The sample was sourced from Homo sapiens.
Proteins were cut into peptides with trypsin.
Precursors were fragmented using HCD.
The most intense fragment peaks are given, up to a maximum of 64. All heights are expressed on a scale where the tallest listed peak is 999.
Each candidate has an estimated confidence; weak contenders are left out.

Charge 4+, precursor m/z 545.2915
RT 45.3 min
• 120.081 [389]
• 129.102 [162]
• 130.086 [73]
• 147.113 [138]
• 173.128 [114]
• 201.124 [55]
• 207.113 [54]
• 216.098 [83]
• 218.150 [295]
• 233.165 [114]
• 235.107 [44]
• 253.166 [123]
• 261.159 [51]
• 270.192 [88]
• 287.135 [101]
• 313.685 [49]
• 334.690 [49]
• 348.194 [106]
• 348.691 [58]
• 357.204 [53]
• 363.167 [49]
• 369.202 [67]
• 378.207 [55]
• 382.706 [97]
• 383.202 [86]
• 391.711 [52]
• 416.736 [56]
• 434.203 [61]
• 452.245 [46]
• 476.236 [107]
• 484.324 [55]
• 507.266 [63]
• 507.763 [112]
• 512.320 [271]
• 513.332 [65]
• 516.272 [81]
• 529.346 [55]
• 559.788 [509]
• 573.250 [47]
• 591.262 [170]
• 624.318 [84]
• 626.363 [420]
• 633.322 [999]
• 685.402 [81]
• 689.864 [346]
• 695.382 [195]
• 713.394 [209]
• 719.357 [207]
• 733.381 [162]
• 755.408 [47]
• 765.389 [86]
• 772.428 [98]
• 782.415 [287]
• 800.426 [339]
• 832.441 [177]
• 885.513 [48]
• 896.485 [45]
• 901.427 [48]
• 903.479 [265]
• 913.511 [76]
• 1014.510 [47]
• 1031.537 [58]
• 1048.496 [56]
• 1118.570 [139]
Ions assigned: y1 at 147.113, y2 at 218.150, y4 at 476.236, y5 at 591.262, y6 at 719.357, y7 at 832.441, y8 at 903.479, y8(2+) at 452.245, y9 at 1031.537, y9(2+) at 516.272, y10 at 1118.570, y10(2+) at 559.788, y11(2+) at 633.322, y12(2+) at 689.864, y13(2+) at 733.381, b2 at 270.192, b4 at 512.320, b5 at 626.363, b5(2+) at 313.685, b6 at 713.394, b6(2+) at 357.204, b7 at 800.426, b8 at 913.511, y1-H2O at 129.102, y1-NH3 at 130.086, y2-NH3 at 201.124, y5-H2O at 573.250, y9-NH3 at 1014.510, y9-H2O(2+) at 507.266, y9-NH3(2+) at 507.763, y11-H2O(2+) at 624.318, b2-NH3 at 253.166, b6-H2O at 695.382, b6-H2O(2+) at 348.194, b6-NH3(2+) at 348.691, b7-H2O at 782.415, b7-H2O(2+) at 391.711, b8-NH3 at 896.485, a4 at 484.324, a6 at 685.402, a7 at 772.428, a8 at 885.513, internal FS-CO at 207.113, internal SQ at 216.098, internal LF-CO at 233.165, internal FS at 235.107, internal LF at 261.159, internal SQA at 287.135, internal FSQ at 363.167, internal FSQA at 434.203, imm F at 120.081
ID: LRLENSSLFSQALKDEEAK - almost certain, 99%
Mods: none
Chemical formula: C94H156N26O33
Share of listed intensity explained: 90%
Bond coverage: 15 of 18
Precursor neutral mass: 2177.137 Da
Residues the ladder does not order: L1-R2, L3-E4